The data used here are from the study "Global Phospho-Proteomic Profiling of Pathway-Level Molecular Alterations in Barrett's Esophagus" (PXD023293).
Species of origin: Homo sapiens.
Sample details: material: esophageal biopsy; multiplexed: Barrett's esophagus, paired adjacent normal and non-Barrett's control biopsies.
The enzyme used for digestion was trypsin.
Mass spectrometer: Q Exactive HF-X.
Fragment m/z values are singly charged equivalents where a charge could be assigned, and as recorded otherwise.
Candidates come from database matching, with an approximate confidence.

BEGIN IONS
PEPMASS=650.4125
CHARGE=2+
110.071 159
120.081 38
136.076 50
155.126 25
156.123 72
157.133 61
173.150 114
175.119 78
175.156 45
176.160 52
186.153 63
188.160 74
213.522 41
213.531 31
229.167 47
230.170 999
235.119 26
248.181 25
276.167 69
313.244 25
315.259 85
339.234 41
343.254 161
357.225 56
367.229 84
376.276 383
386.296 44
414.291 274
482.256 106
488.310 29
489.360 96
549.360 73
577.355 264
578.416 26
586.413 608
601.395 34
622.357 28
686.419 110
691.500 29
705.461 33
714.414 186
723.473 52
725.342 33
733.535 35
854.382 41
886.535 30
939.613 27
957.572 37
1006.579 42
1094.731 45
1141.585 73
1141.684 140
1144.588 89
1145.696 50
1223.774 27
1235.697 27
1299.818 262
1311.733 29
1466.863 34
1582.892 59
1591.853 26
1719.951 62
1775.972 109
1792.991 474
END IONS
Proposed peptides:
* (+229.16)-LAYHPLK(+229.16) (prob. 99%)
Modified residues: a TMT 6/10/11-plex tag on the N-terminus and a TMT 6/10/11-plex tag on K7
Formula: C57[13C]8H104N12[15N]2O13
Error: -0.9 ppm
Share of listed intensity explained: 59%
Bond coverage: 6 of 6
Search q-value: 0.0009
From protein: Protein Niban 2 (NIBAN2, Q96TA1)
Residues: 395-401
Residues the ladder does not order: none
Annotated peaks:
mz,ion
110.071,imm H
136.076,imm Y
230.170,intact tag
315.259,a1
343.254,b1
376.276,y1
386.296,a2
414.291,b2
489.360,y2
549.360,a3
577.355,b3
586.413,y3
686.419,a4
705.461,y4-H2O
714.414,b4
723.473,y4
886.535,y5
957.572,y6
1299.818,parent